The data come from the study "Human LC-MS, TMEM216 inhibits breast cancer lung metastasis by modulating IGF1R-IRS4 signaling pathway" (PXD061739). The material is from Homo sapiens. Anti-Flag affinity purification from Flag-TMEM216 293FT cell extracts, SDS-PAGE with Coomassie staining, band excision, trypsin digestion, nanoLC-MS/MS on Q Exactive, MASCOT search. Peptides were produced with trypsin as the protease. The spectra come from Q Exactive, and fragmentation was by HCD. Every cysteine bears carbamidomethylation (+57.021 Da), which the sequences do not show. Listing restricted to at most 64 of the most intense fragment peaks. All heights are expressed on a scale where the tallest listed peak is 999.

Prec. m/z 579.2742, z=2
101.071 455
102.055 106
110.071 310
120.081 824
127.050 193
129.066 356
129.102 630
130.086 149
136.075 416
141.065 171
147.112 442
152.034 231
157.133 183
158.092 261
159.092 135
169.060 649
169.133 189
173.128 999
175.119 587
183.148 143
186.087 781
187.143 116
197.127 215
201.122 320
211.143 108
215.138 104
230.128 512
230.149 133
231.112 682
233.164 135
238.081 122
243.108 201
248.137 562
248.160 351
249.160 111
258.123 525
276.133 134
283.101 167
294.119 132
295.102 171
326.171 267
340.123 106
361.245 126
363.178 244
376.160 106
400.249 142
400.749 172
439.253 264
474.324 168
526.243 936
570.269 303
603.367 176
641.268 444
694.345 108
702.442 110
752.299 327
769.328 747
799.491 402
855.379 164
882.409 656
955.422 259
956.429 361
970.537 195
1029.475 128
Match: QFIQDYGMR
Estimated confidence: very strong
Runners-up: none close
Mods: none
Monoisotopic mass: 1156.5335 Da
Matched intensity: 38%
Precursor neutral mass: 1156.534 Da
Stretches of unproven order: G7-M8
Explained peaks:
175.119: y(1)
363.178: y(3)
526.243: y(4)
641.268: y(5)
769.328: y(6)
882.409: y(7)
1029.475: y(8)
276.133: b(2)
158.092: y(1)-NH3
752.299: y(6)-NH3
376.160: y(6)-H2O(2+)
258.123: b(2)-H2O
101.071: a(1)
248.137: a(2)
570.269: prec-H2O(2+)
120.081: imm. F
136.075: imm. Y
Likely co-fragmented peptide: GQGNPVELITK, 2+, precursor 578.32. Ions: y(1) 147.112, b(2) 186.087, b(3) 243.108, y(2) 248.160, y(3) 361.245, y(4) 474.324, y(5) 603.367, y(7) 799.491